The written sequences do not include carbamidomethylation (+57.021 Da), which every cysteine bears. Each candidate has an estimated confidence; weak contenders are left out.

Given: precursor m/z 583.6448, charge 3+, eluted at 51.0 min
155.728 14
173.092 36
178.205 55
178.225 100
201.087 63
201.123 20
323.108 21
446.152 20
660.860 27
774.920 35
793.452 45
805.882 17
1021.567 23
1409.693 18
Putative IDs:
  AEVEGK[GG]DLPEHAVLK (90%)
Mods: a diglycine remnant of ubiquitin on K6
Molecular formula: C76H125N21O26
Calculated mass: 1747.9105 Da
Mass error: +1.2 ppm
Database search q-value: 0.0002
Source protein: Heterogeneous nuclear ribonucleoprotein U (HNRNPU, Q00839)
Residues: 621-635
Taxon: Homo sapiens
Measured neutral mass: 1747.913 Da
Ion assignments:
- y7+, 793.45
- y9+, 1021.57
- y11++, 660.86
- y13++, 774.92
- b2+, 201.09
- a2+, 173.09

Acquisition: Origin (species): Homo sapiens. Experimental condition: strain: HEK293T; material: cells; genotype: mysterin RING finger and ATPase mutant (H4014N/K2426A/K2775A) overexpression; extract: K-ε-GG ubiquitin remnant peptide enrichment. Proteins were digested with trypsin. Fragmentation was carried out by HCD, with Orbitrap Fusion Lumos as the instrument.